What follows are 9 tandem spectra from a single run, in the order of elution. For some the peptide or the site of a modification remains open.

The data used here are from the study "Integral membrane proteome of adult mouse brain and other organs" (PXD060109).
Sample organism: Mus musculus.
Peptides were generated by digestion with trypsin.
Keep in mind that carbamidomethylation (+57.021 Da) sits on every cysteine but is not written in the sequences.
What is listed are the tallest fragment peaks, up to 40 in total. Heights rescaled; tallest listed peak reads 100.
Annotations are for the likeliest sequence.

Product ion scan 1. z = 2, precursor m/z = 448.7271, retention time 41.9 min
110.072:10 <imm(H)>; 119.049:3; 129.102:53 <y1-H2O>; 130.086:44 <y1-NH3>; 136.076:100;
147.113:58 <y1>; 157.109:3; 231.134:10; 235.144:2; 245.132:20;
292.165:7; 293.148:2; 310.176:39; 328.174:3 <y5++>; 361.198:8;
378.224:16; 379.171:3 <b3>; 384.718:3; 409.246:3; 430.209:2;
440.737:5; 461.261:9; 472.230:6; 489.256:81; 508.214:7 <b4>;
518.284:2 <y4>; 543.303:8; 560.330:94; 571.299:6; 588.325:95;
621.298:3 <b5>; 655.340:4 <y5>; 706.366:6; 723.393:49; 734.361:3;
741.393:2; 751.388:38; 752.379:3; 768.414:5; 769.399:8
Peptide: [Formyl]-NVHELEK
Posterior probability: 0.60

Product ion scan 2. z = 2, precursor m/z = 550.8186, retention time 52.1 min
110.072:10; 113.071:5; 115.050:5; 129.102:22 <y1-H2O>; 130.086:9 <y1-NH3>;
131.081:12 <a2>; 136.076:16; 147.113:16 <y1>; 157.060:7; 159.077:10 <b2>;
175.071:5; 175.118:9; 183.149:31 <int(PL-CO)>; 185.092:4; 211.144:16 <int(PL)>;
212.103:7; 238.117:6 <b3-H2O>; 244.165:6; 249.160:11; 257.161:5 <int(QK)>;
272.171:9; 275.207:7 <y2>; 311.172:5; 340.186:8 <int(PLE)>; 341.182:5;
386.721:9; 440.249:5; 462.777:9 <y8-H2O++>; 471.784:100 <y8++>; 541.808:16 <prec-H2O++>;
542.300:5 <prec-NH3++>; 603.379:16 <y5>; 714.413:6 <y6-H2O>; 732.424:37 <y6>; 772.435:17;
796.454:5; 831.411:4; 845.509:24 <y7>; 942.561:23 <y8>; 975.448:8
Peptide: GTPLETVQKK
Posterior probability: 0.99
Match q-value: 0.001
Protein: NADH dehydrogenase [ubiquinone] 1 beta subcomplex subunit 3 (Ndufb3, Q9CQZ6)
Protein's organism: Mus musculus
Stretches of unproven order: G1-T2, T6-Q8

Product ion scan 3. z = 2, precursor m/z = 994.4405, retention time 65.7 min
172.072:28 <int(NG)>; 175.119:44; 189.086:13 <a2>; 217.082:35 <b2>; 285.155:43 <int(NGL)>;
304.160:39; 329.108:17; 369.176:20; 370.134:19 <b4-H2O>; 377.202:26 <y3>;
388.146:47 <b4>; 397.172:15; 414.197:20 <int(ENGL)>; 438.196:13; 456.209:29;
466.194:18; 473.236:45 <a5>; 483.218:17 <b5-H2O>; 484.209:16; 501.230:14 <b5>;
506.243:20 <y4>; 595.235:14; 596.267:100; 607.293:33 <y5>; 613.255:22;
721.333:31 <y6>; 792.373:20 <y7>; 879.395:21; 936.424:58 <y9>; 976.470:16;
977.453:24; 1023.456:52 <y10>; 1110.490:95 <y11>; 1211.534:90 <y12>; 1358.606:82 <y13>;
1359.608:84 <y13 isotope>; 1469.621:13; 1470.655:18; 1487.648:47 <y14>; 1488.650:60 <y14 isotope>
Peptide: SENGLEFTSSGSANTETT[Formyl]K
Posterior probability: 0.45
Also possible: SENGLEFTSSGSANTET[Formyl]TK, probability 0.45
Protein: Non-selective voltage-gated ion channel VDAC1 (Vdac1, Q60932)
Protein's organism: Mus musculus

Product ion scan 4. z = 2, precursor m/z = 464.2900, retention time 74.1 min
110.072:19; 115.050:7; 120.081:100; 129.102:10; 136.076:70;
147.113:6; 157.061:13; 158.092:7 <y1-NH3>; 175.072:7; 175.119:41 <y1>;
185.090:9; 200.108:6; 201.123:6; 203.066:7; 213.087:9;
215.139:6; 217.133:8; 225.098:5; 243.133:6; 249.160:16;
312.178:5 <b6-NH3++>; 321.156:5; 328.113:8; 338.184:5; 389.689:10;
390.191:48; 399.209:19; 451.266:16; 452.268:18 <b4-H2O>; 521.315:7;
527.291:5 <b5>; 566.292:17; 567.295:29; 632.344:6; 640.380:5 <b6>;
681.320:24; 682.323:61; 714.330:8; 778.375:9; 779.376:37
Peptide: IAREGLLR
Posterior probability: 0.60

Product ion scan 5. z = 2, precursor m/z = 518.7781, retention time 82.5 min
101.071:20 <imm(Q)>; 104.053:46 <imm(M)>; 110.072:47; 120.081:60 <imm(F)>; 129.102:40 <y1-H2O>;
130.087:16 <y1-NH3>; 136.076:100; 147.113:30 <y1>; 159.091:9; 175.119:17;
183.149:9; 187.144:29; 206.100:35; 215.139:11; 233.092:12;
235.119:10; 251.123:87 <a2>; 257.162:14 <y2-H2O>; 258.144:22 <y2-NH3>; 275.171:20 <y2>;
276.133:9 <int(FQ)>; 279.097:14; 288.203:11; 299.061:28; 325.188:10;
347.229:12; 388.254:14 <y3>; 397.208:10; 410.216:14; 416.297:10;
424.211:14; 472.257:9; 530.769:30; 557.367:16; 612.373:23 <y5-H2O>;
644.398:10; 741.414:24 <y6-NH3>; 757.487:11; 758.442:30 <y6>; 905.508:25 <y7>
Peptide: MFQT[Formyl]LIQK
Posterior probability: 0.85
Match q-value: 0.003
Protein: ATP synthase F(0) complex subunit j, mitochondrial (Atp5mj, P56379)
Protein's organism: Mus musculus
Stretches of unproven order: Q3-L5

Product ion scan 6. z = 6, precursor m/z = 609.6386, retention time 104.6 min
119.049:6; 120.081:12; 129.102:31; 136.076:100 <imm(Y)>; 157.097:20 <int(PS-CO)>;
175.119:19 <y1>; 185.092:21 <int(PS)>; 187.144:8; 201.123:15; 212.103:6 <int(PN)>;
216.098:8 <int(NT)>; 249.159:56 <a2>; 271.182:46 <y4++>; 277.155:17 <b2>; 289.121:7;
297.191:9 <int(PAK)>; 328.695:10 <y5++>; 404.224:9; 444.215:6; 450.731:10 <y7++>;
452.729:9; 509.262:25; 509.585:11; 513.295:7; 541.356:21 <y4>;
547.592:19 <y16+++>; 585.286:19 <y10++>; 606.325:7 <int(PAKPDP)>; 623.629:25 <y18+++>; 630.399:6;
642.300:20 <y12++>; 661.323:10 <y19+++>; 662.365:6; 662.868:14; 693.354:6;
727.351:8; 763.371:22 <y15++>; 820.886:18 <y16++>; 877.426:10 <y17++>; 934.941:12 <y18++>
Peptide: YLPSPAKPDPNLYNTLDLN[Deamidated]GGKGGPGDEDDPLRR
Posterior probability: 0.90
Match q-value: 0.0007
Protein: Band 3 anion transport protein (Slc4a1, P04919)
Protein's organism: Mus musculus
Stretches of unproven order: Y1-L2, P3-T15, G20-K22, P25-D27, E28-D29, P31-R33

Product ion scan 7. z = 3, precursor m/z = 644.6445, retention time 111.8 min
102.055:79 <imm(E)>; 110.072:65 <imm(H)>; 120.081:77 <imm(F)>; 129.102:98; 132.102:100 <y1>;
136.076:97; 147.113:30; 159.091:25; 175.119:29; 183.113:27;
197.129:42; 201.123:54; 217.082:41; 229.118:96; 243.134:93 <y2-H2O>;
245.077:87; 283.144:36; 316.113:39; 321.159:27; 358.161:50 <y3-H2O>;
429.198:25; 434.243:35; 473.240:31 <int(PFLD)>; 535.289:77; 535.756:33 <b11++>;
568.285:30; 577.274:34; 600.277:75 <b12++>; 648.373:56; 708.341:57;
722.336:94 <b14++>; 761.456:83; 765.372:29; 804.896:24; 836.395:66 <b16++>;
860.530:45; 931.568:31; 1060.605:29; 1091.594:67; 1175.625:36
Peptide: KSM[Oxidation]AASGNLGHT[Formyl]PFLDEL
Posterior probability: 0.30

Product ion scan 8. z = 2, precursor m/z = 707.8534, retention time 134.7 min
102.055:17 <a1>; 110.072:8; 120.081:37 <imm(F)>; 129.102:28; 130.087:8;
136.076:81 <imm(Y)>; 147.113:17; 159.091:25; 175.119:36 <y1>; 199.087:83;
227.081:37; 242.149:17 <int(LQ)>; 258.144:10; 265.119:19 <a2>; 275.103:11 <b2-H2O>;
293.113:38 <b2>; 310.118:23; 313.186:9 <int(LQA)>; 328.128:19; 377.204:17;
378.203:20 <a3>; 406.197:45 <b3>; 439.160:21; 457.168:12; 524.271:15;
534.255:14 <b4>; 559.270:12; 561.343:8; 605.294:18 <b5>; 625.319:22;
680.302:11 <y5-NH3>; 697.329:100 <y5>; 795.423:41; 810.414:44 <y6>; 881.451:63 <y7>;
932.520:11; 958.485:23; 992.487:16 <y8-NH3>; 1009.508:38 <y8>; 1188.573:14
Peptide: [Formyl]-TYLQALPYFDR
Posterior probability: 0.85
Also possible: T[Formyl]YLQALPYFDR, probability 0.05
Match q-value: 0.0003
Protein: NADH dehydrogenase [ubiquinone] iron-sulfur protein 2, mitochondrial (Ndufs2, Q91WD5)
Protein's organism: Mus musculus
Stretches of unproven order: T1-Y2, P7-D10

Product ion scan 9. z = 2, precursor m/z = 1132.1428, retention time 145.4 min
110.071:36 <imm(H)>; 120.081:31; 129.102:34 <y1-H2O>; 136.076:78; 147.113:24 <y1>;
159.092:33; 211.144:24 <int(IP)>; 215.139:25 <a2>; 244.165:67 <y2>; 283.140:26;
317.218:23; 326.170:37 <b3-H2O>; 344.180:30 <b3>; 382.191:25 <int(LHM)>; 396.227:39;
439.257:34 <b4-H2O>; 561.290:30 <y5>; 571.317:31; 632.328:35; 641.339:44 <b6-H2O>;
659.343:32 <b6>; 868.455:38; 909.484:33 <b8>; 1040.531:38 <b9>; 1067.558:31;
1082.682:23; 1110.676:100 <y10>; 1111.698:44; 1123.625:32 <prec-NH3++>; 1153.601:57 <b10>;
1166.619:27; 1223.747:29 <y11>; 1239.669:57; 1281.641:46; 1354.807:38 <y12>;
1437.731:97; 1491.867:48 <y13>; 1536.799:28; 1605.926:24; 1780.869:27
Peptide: ELTLMALHMIPLILLTTS[Formyl]PK
Posterior probability: 0.20
Also possible: ELTLMALHMIPLILLT[Formyl]TSPK, probability 0.10; ELTLMALHMIPLILLTT[Formyl]SPK, probability 0.10